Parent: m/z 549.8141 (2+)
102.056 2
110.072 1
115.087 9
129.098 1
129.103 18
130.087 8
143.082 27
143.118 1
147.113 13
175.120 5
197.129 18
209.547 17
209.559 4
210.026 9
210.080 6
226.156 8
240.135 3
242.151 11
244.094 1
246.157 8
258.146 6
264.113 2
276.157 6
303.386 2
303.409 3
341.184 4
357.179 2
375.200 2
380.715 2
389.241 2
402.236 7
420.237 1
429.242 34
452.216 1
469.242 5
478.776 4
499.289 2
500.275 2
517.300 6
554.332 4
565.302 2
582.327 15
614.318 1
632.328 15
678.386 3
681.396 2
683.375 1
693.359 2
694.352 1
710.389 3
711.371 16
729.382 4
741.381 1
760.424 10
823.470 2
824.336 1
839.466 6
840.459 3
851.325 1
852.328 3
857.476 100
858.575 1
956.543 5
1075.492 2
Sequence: AAVPKDQIEK (0.99)
Modified residues: none
Calculated monoisotopic mass: 1097.6081 Da
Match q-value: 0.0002
Peak annotations: 147.113 [y1]; 276.157 [y2]; 389.241 [y3]; 517.300 [y4]; 632.328 [y5]; 760.424 [y6]; 380.715 [y6++]; 857.476 [y7]; 429.242 [y7++]; 956.543 [y8]; 478.776 [y8++]; 143.082 [b2]; 242.151 [b3]; 582.327 [b6]; 710.389 [b7]; 823.470 [b8]; 129.103 [y1-H2O]; 130.087 [y1-NH3]; 258.146 [y2-H2O]; 499.289 [y4-H2O]; 500.275 [y4-NH3]; 614.318 [y5-H2O]; 839.466 [y7-H2O]; 420.237 [y7-H2O++]; 565.302 [b6-NH3]; 693.359 [b7-NH3]; 115.087 [a2]; 554.332 [a6]; 197.129 [VP internal]; 226.156 [PK internal]; 244.094 [DQ internal]; 341.184 [PKD internal]; 357.179 [DQI internal]; 469.242 [PKDQ internal]; 711.371 [PKDQIE internal]; 102.056 [E immonium]

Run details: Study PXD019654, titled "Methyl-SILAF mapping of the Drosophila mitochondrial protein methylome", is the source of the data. Taxonomy: Drosophila melanogaster. Cleavage enzyme: trypsin. Fragmentation was carried out by HCD.